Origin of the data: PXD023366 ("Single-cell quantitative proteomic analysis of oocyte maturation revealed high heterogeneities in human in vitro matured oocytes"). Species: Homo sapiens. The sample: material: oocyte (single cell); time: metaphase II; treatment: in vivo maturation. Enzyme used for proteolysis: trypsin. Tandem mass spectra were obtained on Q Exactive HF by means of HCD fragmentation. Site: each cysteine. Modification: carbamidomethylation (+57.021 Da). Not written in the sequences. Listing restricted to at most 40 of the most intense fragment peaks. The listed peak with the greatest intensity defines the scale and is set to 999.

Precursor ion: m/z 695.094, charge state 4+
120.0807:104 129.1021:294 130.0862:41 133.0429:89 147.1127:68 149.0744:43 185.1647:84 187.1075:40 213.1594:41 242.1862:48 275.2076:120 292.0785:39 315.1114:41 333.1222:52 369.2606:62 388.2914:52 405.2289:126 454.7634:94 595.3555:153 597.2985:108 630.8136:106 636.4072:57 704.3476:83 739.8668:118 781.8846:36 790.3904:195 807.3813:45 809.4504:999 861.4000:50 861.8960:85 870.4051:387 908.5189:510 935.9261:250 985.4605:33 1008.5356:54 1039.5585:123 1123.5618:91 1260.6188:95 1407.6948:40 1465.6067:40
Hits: unassigned
Measured neutral mass: 2776.347 Da